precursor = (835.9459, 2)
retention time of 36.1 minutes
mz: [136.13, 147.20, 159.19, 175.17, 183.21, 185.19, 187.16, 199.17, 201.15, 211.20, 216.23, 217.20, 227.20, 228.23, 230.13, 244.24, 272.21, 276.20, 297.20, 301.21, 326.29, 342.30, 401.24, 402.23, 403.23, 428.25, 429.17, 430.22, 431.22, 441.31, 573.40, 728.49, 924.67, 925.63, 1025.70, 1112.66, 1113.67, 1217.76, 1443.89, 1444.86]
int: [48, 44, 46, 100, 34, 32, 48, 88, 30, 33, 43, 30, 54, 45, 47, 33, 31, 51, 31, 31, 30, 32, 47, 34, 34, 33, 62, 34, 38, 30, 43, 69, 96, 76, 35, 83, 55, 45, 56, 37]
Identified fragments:
y1	175.17
y5	573.40
y11	1217.76
y13	1443.89
b2-NH3	211.20
a3	297.20
imm W	159.19
y13 isotope	1444.86
Rank 1: KVPEGNSSWLGEVIR
How sure: 90%
Also possible: nothing close
Precursor mass error: -0.9 ppm
Share of listed intensity explained: 21%
Bonds covered: 4 of 14
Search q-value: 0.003
Source protein: Acetyltransferase component of pyruvate dehydrogenase complex (LOC100576646, A0A7M7MQF4)
Organism: Apis mellifera
Measured neutral mass: 1669.877 Da

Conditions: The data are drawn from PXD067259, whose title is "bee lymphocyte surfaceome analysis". The sample derives from Apis mellifera. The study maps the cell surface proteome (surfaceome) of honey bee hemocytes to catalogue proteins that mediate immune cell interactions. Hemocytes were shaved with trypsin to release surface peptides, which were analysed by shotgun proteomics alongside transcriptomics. The sample: material: hemocytes; extract: cell-surface tryptic shaving peptides. Digestion protease: trypsin. The measurements used Orbitrap Exploris 240 as the mass spectrometer and HCD for fragmentation. Fragment masses are of low resolution, good to about 0.5 m/z.